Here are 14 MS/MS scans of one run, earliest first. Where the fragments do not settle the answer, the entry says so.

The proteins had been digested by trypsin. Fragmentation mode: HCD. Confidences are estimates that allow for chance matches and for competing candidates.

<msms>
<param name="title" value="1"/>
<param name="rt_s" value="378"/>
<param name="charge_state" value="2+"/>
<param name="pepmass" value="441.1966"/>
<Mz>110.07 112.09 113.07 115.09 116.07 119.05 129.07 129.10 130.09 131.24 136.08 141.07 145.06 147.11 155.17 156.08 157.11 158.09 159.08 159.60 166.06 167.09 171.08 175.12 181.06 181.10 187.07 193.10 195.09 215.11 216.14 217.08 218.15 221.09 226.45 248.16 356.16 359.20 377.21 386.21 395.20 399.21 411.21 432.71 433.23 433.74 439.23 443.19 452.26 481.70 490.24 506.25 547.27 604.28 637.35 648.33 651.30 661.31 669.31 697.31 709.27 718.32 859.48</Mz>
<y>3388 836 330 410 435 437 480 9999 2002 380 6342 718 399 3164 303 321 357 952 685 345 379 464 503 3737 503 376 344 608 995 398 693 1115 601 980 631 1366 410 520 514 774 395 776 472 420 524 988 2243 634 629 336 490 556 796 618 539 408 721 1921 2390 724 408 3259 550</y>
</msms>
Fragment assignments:
136.08: imm Y
175.12: y1
718.32: y10
661.31: y9
221.09: b2
158.09: y1-NH3
112.09: imm R-NH3
547.27: y7
604.28: y8
193.10: a2
490.24: y6
215.11: y2-NH3
157.11: y1-H2O
Top candidate: YGGGGSGGGGR
Assignment confidence: very likely, 95%
Molecular formula: C34H52N14O14; Precursor error: -0.1 ppm; Share of listed intensity explained: 31%; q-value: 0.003

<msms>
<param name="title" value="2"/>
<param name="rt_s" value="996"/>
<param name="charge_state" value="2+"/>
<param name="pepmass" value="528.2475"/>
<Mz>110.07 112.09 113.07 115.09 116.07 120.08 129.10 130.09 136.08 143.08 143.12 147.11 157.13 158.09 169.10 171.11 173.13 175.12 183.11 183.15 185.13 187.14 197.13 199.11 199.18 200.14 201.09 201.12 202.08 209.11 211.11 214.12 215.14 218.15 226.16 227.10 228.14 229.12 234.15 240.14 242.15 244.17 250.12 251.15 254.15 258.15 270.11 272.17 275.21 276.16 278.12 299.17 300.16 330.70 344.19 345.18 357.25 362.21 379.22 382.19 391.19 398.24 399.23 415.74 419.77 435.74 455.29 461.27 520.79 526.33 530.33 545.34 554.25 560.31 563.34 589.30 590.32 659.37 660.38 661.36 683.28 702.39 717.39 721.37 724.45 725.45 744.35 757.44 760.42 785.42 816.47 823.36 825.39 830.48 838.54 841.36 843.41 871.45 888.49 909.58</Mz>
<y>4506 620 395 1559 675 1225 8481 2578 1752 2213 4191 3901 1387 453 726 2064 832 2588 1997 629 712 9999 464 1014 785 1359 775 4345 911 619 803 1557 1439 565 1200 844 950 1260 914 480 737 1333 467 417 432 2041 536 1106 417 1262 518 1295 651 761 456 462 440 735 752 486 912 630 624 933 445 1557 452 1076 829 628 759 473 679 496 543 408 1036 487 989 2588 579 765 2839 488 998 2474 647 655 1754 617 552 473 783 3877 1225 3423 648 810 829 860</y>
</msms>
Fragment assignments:
187.14: a2
129.10: y1-H2O
147.11: y1
841.36: y7
130.09: y1-NH3
136.08: imm Y
215.14: b2
244.17: a3
276.16: y2
554.25: y4
683.28: y5
823.36: y7-H2O
197.13: b2-H2O
254.15: b3-H2O
Top candidate: TLGTEYDEK
Assignment confidence: likely, 80%
Alternative assignments: none of these (long shot, 20%)

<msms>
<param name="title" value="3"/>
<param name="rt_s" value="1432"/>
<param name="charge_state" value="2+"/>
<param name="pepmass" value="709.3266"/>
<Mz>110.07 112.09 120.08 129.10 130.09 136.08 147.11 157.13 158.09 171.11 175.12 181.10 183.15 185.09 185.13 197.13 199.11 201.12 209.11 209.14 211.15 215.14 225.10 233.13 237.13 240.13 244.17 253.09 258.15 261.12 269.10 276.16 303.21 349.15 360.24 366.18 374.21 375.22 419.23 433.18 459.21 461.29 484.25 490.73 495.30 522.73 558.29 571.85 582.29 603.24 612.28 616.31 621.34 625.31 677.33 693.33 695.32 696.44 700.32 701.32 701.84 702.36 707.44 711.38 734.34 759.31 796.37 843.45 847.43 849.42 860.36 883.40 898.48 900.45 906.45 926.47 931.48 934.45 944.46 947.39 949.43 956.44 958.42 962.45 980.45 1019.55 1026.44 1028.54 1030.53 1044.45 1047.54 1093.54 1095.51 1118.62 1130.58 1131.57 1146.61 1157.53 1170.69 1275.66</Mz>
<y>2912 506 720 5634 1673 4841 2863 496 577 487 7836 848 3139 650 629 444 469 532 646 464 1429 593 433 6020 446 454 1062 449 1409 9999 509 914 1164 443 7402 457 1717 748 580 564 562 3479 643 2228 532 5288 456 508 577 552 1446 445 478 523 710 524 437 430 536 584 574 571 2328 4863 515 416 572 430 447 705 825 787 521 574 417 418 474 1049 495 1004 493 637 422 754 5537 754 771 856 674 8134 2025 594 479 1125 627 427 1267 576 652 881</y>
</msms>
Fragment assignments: no assignments
Top candidate: unidentified

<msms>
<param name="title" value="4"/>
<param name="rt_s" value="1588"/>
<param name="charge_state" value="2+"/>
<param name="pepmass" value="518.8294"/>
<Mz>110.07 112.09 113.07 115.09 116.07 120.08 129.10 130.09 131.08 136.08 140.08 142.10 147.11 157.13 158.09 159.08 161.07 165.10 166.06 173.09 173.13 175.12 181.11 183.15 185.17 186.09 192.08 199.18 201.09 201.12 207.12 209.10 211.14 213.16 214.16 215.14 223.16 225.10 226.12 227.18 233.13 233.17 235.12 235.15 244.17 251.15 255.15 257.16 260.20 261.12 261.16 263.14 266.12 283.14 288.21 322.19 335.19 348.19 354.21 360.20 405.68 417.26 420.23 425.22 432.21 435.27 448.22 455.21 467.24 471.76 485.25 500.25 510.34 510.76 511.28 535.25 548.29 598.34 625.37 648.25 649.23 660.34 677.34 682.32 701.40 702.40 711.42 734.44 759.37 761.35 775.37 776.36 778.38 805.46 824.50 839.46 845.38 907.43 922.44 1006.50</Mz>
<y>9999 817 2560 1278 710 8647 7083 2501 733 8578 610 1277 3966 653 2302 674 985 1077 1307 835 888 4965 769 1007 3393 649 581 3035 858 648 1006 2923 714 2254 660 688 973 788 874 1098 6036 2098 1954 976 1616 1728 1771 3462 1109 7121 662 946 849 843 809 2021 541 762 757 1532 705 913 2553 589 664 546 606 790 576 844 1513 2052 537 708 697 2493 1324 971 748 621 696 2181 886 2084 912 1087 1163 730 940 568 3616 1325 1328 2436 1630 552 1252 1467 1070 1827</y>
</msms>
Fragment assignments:
110.07: imm H
129.10: y1-H2O
147.11: y1
185.17: a2
130.09: y1-NH3
213.16: b2
824.50: y7
485.25: y4
711.42: y6
598.34: y5
348.19: y3
261.16: y2
467.24: y4-H2O
Top candidate: VLLLLHSNK
Assignment confidence: very likely, 95%
Molecular formula: C48H85N13O12; Precursor error: +0.2 ppm; Share of listed intensity explained: 21%; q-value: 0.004
Likely also present: LIAHLVETEMNKR (3+), giving y1 175.12, b2 227.18, y3 417.26, b4 435.27, y5 677.34, y8 1006.50

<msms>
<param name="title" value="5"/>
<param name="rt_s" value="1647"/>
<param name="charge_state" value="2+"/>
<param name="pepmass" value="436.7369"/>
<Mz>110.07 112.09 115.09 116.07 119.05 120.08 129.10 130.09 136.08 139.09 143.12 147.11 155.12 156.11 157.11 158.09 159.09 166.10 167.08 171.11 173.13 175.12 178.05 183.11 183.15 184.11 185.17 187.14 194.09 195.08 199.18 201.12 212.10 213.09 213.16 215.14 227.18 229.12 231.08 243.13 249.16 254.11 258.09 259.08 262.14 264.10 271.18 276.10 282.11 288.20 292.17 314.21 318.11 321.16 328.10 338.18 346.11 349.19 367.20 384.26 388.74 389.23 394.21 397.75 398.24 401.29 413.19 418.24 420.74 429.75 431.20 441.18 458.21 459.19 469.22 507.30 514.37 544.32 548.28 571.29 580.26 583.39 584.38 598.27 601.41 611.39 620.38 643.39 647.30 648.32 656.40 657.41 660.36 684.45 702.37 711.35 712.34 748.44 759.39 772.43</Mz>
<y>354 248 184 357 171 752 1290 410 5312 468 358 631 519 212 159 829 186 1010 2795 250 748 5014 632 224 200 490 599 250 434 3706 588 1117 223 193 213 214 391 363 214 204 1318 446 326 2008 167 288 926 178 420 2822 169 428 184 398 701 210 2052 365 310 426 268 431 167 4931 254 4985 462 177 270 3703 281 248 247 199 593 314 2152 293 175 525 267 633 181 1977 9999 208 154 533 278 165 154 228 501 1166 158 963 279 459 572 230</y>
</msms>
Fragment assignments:
175.12: y1
158.09: y1-NH3
759.39: y7
143.12: a2
171.11: b2
112.09: imm R-NH3
548.28: y4
157.11: y1-H2O
702.37: y6
Top candidate: LGGPIEMR
Assignment confidence: long shot, 35%
Alternative assignments: none of these (likely, 65%)

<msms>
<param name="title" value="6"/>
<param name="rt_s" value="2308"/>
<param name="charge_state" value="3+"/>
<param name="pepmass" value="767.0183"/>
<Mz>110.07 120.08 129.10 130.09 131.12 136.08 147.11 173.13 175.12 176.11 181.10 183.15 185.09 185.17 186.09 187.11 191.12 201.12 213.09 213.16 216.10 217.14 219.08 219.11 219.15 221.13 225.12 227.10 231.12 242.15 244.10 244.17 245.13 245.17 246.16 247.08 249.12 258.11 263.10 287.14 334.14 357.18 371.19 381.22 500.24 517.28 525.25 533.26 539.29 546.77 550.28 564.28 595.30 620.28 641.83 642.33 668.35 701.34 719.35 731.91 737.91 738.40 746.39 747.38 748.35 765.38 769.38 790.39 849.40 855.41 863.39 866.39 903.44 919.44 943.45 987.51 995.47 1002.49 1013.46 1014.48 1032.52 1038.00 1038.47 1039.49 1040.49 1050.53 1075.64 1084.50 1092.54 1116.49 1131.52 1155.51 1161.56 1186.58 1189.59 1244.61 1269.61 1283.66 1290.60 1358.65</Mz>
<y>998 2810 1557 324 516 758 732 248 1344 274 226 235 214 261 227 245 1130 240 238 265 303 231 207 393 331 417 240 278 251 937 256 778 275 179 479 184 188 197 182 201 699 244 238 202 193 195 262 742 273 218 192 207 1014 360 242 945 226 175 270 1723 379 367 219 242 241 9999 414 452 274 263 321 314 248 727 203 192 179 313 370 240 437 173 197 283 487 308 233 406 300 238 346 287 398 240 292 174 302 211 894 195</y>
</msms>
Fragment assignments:
120.08: imm F
175.12: y1
110.07: imm H
136.08: imm Y
1131.52: y10
1002.49: y9
855.41: y8
371.19: y7^2
213.09: b2-NH3
287.14: b3
517.28: y5
500.24: y5-NH3
1244.61: y11
Top candidate: QTGQSEGYGFIEFNSHAAAER
Assignment confidence: likely, 70%
Alternative assignments: none of these (long shot, 30%)

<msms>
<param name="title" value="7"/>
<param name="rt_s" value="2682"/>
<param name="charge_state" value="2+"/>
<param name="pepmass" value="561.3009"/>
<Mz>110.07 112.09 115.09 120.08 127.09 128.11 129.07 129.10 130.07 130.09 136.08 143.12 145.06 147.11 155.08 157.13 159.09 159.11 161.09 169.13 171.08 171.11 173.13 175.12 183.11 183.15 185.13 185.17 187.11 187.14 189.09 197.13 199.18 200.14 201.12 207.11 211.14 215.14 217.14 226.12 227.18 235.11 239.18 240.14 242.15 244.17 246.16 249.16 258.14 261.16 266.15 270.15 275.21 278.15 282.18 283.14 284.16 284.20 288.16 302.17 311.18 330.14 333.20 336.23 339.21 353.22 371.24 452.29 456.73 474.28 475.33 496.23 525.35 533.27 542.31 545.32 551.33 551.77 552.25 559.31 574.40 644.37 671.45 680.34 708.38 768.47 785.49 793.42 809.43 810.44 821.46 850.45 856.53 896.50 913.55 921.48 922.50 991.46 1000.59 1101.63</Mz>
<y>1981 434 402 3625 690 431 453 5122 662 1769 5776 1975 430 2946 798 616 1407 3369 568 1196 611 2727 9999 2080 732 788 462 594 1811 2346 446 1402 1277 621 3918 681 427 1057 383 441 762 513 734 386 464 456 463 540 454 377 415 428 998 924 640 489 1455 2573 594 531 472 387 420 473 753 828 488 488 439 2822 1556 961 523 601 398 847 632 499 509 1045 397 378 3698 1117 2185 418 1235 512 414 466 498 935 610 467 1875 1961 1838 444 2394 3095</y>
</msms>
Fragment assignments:
173.13: a2
201.12: b2
120.08: imm F
175.12: y1
921.48: y9
680.34: y6
850.45: y8
183.11: b2-H2O
533.27: y5
793.42: y7
311.18: b4-H2O
242.15: int IAG
246.16: y2
244.17: a3
112.09: imm R-NH3
Top candidate: SIAGLFSAEAR
Assignment confidence: very likely, 85%
Alternative assignments: SLAGLFSSPSR (long shot, 5%)
Molecular formula: C49H80N14O16; Precursor error: -0.4 ppm; Share of listed intensity explained: 23%; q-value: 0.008

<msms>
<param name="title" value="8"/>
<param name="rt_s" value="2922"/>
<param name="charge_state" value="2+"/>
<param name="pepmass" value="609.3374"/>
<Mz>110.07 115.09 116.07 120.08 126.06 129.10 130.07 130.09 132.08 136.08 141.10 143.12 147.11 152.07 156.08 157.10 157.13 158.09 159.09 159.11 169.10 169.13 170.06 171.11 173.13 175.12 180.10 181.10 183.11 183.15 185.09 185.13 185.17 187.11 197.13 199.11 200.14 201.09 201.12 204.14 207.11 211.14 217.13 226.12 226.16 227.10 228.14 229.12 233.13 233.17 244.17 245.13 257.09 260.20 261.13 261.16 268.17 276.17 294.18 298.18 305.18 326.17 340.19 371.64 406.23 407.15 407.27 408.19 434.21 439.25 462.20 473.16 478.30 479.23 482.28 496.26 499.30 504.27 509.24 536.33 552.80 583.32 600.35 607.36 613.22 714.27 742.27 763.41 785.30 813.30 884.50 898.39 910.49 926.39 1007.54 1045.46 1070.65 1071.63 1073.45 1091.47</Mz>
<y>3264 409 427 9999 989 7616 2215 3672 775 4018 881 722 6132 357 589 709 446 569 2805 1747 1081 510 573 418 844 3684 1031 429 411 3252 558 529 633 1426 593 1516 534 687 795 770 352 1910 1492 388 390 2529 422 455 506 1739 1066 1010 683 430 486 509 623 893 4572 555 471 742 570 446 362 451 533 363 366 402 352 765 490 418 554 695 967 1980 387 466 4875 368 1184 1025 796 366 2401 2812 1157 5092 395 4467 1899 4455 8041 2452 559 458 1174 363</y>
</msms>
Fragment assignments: no assignments
Top candidate: none found

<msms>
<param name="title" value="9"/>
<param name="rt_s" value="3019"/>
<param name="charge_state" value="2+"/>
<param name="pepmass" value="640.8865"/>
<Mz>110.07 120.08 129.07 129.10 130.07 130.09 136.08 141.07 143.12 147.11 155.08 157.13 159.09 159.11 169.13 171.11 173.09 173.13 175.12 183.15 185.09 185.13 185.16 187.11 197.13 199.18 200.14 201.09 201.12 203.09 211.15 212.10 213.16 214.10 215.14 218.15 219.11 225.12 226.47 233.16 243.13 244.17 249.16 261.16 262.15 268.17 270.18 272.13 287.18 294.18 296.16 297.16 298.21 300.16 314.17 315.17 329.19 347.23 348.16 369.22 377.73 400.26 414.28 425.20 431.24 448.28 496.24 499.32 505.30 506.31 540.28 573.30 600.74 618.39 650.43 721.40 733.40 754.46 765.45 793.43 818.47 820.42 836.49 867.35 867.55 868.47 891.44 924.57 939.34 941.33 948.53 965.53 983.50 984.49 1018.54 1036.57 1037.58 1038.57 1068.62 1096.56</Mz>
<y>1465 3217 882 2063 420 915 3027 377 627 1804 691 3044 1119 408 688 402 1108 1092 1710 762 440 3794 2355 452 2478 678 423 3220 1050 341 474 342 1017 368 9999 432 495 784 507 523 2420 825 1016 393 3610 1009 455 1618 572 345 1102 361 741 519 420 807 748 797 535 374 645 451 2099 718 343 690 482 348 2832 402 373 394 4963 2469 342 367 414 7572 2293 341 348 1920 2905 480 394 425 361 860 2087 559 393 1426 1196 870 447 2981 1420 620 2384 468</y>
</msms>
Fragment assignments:
754.46: y6
1068.62: y10
185.16: a2
175.12: y1
213.16: b2
924.57: y8
377.73: y6^2
270.18: b3
506.31: y9^2
867.55: y7
369.22: y6-NH3^2
431.24: y3
Top candidate: VLGSGIPILQQR
Assignment confidence: likely, 80%
Alternative assignments: none of these (long shot, 20%)
Likely also present: EIAEAFLGTTVK (2+), giving y1 147.11, b2 243.13, b3 314.17, y3 347.23, y4 448.28, y5 505.30, y6 618.39, y7 765.45, y8 836.49, y9 965.53, y10 1036.57

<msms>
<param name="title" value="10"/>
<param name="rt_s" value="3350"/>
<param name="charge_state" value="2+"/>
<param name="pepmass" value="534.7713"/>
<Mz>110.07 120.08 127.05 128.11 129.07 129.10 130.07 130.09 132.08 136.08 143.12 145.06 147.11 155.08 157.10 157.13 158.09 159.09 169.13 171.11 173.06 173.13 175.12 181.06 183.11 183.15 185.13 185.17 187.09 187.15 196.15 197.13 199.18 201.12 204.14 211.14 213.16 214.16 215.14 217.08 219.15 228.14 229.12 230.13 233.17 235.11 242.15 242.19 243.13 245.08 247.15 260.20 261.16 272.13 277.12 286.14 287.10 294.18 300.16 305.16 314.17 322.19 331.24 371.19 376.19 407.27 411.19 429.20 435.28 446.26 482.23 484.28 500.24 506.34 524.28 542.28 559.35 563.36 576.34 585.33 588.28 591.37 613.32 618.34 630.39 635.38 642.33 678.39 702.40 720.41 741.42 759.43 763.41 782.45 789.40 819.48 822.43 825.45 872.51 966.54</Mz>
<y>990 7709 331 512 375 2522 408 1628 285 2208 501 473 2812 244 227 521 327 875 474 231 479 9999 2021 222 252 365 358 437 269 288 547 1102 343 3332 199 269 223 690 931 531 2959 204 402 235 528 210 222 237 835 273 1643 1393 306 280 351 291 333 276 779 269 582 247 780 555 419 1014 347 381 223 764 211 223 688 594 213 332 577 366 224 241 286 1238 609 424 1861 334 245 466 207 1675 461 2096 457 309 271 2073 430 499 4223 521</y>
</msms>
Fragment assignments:
120.08: imm F
147.11: y1
129.10: y1-H2O
130.09: y1-NH3
260.20: y2
407.27: y3
506.34: y4
173.06: b2
145.06: a2
376.19: int FEV
635.38: y5
287.10: b3
782.45: y6
242.19: y2-H2O
Top candidate: DGNFEVFLK
Assignment confidence: near certain, 98%
Molecular formula: C50H73N11O15; Precursor error: -0.7 ppm; Share of listed intensity explained: 23%; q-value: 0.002

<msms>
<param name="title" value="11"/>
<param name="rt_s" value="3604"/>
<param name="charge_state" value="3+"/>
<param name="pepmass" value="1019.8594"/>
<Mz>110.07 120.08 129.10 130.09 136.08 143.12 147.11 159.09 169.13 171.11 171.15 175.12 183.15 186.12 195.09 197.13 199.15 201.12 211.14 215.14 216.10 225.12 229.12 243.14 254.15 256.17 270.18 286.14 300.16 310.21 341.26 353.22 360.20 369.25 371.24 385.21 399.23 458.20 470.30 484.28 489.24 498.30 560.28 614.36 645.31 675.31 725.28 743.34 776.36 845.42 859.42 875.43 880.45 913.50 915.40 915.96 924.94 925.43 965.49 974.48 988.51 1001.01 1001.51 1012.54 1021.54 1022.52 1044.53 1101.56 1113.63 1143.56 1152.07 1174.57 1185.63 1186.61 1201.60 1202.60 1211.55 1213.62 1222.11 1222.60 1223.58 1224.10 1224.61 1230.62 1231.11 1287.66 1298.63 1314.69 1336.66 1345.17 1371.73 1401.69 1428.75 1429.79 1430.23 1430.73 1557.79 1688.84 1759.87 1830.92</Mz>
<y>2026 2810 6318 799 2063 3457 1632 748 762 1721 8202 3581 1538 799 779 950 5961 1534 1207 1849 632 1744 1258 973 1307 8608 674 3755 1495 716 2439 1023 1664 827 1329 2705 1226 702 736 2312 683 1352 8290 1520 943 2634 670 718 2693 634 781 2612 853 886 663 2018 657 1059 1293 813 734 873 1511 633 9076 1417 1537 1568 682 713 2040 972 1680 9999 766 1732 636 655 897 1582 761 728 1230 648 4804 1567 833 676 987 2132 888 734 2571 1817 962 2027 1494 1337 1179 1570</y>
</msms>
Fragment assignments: no assignments
Top candidate: no peptide assigned

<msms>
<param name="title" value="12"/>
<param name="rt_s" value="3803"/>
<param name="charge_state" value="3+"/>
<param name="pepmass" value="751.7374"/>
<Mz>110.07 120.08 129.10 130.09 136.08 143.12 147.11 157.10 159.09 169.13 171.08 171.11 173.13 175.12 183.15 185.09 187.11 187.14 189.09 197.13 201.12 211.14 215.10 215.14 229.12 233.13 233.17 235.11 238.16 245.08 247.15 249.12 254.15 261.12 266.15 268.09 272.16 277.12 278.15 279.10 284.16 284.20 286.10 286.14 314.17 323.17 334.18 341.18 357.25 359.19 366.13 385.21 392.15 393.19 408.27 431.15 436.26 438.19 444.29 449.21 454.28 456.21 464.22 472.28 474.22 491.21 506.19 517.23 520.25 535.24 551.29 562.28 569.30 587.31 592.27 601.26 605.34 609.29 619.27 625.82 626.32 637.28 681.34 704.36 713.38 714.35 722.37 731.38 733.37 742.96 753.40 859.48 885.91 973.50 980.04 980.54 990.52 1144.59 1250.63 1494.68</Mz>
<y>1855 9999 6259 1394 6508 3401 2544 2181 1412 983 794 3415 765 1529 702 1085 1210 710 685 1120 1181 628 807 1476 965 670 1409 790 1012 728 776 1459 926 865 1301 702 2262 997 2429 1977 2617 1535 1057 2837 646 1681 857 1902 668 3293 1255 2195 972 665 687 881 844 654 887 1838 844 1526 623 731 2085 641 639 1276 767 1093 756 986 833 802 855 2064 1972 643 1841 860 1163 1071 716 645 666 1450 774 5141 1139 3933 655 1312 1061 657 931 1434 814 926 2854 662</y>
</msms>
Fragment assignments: no assignments
Top candidate: no peptide assigned

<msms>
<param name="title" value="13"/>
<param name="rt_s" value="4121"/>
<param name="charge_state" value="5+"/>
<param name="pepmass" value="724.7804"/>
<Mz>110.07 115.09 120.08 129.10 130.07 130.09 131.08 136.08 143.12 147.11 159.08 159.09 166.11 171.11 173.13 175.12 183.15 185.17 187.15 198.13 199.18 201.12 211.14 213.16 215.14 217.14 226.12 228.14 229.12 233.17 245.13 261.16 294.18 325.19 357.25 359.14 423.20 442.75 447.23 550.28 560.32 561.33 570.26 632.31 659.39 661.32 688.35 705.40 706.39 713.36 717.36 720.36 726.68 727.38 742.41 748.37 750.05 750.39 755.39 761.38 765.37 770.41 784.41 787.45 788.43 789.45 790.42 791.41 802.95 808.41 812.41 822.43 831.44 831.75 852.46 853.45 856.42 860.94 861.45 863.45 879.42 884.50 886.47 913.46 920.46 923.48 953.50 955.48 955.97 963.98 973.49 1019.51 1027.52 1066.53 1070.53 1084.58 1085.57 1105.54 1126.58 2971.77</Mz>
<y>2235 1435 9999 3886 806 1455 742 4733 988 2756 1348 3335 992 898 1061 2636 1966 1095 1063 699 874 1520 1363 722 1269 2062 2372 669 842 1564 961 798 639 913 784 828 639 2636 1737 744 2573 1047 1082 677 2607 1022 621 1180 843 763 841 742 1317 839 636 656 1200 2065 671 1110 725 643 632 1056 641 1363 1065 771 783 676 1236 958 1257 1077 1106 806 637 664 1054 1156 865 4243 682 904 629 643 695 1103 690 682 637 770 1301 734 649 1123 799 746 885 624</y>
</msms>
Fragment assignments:
120.08: imm F
884.50: y8
175.12: y1
442.75: y8^2
659.39: y6
560.32: y5
110.07: imm H
750.39: b22^3 13C
447.23: y4
201.12: a2
831.44: b24^3
750.05: b22^3
955.48: b19^2
787.45: y7
325.19: int PQV
1126.58: b11
229.12: b2
717.36: b14^2
1085.57: y20-NH3^2
1019.51: b20^2
632.31: b12^2
770.41: y7-NH3
423.20: b4
Top candidate: LDGHFGSLAEVHGLFGSNAKPIPFPFPQVISANR
Assignment confidence: very likely, 90%
Molecular formula: C168H251N45O45; Precursor error: -2.2 ppm; Share of listed intensity explained: 34%; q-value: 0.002; Protein: Lipoxygenase (CFC21_032429, A0A9R1EZA0)

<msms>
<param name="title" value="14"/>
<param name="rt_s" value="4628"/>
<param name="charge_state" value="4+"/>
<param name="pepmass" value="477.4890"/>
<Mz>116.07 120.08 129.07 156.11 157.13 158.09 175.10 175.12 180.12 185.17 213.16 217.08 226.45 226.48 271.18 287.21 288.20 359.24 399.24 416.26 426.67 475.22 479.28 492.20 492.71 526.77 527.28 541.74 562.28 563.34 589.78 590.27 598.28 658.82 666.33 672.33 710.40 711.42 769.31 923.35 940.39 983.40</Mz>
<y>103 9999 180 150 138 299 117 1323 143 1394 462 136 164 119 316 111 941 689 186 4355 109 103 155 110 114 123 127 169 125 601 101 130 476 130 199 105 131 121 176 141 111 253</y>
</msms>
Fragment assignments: no assignments
Top candidate: no reliable match